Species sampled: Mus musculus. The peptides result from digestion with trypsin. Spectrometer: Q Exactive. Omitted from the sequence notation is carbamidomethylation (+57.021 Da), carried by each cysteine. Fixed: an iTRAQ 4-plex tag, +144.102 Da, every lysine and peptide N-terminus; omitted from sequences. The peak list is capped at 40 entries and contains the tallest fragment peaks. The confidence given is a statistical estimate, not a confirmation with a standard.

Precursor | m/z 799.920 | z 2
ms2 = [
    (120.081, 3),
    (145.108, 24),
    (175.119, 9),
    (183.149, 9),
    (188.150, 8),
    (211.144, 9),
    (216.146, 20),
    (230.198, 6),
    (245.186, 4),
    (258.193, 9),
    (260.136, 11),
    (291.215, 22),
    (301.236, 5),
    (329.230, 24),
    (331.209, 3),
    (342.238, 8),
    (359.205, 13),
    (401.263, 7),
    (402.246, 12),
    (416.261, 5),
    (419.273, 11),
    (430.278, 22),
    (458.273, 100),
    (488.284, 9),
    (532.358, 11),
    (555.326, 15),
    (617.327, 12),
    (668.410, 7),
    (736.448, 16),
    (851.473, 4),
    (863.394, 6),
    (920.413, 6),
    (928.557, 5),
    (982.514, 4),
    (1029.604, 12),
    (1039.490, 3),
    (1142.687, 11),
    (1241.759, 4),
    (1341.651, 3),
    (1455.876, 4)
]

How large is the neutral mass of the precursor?
First m/z − 1.00728, then × 2: 1597.825 Da.

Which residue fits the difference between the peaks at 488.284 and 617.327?
The spacing of 129.043 matches glutamate (E), whose residue mass is 129.043.

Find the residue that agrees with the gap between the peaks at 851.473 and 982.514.
For a gap of 131.041, the match is methionine (M), with residue mass 131.040.

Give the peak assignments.
y1: 291.215
y2: 419.273
y3: 532.358
y5: 736.448
y6: 851.473
y7: 982.514
y10: 1341.651
b1: 258.193
b3: 488.284
b4: 617.327
b6: 863.394
b7: 920.413
y2-H2O: 401.263
y2-NH3: 402.246
a1: 230.198
imm. F: 120.081
cleaved tag: 145.108

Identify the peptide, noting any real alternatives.
  ITEEMDGFLQK, almost certain, 99%

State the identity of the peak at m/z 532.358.
mz=532.358; ion=y3; description=the last 3 residues (LQK), charge 1+